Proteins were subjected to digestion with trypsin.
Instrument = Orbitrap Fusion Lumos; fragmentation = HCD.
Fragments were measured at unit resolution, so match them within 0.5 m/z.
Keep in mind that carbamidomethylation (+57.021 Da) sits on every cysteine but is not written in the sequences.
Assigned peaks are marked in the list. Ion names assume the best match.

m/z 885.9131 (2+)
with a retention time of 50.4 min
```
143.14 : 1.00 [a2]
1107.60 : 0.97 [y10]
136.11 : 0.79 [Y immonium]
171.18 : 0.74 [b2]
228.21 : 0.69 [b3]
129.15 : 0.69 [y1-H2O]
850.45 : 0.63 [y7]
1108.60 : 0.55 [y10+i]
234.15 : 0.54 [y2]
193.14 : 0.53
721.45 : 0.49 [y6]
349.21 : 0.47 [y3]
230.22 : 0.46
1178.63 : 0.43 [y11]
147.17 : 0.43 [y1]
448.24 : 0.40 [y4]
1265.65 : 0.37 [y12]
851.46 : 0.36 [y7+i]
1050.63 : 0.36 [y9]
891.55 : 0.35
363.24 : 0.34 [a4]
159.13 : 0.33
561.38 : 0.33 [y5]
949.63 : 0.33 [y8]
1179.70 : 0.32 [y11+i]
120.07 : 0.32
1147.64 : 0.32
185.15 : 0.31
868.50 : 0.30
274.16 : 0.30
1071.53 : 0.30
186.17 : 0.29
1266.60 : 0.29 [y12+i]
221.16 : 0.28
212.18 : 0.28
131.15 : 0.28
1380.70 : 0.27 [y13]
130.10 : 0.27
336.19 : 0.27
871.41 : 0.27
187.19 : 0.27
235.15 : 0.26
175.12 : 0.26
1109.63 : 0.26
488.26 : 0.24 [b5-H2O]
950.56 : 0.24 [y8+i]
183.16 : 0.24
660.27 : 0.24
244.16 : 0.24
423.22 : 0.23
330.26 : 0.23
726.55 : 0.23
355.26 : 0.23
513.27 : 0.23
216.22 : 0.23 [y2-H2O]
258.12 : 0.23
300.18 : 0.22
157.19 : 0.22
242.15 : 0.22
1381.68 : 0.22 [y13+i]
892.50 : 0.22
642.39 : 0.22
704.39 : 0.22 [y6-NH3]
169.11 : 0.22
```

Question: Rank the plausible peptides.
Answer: AVGYDSAGTVECLVDSK
Match confidence: very high, 99%

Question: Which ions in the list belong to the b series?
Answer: b2 and b3.